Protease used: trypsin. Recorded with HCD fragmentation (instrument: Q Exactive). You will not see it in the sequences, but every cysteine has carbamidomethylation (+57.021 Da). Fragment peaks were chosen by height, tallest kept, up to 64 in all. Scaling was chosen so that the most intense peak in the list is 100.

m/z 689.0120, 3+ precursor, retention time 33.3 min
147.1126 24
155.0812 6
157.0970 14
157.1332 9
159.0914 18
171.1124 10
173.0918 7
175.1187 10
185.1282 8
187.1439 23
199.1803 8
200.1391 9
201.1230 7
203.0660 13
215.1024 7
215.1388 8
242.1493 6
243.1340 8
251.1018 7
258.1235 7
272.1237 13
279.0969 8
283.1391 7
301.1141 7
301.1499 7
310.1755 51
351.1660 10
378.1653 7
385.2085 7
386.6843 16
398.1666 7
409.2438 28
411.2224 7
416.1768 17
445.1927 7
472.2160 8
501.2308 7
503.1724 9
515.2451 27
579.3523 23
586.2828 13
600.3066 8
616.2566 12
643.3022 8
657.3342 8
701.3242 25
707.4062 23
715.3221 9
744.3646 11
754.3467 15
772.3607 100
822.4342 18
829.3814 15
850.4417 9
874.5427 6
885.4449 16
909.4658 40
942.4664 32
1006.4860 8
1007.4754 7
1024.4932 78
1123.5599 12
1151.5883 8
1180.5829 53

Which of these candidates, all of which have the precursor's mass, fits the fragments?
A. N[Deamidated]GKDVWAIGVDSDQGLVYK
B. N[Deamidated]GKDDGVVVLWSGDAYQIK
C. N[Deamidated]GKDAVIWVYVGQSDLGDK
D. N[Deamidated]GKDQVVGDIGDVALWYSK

A, i.e. N[Deamidated]GKDVWAIGVDSDQGLVYK. b and y ions that find a matching peak: 20 for A, 5 for B, 6 for C and 5 for D.

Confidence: almost certain, 98%
Marked peaks:
m/z 147.1126: y1
m/z 310.1755: y2
m/z 409.2438: y3
m/z 579.3523: y5
m/z 707.4062: y6
m/z 822.4342: y7
m/z 909.4658: y8
m/z 1024.4932: y9
m/z 1123.5599: y10
m/z 1180.5829: y11
m/z 301.1499: b3
m/z 416.1768: b4
m/z 515.2451: b5
m/z 258.1235: b5^2
m/z 701.3242: b6
m/z 351.1660: b6^2
m/z 772.3607: b7
m/z 386.6843: b7^2
m/z 885.4449: b8
m/z 942.4664: b9
m/z 1006.4860: y9-H2O
m/z 1007.4754: y9-NH3
m/z 283.1391: b3-H2O
m/z 398.1666: b4-H2O
m/z 754.3467: b7-H2O
m/z 744.3646: a7
m/z 157.0970: internal-GV
m/z 157.1332: internal-AI-CO
m/z 171.1124: internal-IG
m/z 185.1282: internal-AI
m/z 203.0660: internal-DS
m/z 215.1024: internal-DV
m/z 242.1493: internal-AIG
m/z 272.1237: internal-GVD
m/z 301.1141: internal-DQG
m/z 385.2085: internal-IGVD
m/z 472.2160: internal-DVWA
m/z 159.0914: imm. W